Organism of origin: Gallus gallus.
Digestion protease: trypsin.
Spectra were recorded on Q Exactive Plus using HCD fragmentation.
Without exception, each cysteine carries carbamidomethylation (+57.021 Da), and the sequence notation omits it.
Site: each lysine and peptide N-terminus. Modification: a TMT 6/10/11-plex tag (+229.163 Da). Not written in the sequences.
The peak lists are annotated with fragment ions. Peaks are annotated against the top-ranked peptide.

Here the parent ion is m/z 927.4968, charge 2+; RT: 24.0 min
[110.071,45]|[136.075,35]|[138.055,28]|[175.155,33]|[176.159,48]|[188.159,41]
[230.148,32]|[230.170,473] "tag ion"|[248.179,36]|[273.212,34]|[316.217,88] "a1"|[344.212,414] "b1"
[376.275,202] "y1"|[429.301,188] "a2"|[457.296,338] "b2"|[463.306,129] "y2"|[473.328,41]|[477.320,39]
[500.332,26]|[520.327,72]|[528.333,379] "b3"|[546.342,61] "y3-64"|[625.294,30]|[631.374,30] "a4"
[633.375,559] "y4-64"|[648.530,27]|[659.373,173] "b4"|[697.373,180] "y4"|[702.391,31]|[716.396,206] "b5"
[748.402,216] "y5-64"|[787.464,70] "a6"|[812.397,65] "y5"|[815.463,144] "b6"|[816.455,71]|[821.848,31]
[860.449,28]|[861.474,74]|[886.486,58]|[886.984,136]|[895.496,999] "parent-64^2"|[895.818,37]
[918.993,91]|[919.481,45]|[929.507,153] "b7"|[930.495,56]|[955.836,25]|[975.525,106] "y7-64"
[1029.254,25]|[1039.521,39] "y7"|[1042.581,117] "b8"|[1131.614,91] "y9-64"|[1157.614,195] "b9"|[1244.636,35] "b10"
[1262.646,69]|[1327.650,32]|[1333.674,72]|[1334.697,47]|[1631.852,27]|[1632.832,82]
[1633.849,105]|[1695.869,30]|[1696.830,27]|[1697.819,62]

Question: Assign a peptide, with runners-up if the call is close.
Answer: NIAMGVNLN[+0.9840]SM[+15.9949]SK - almost certain

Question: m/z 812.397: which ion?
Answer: The peak at m/z 812.397 comes from y5, that is, the last 5 residues (NSMSK), charge 1+.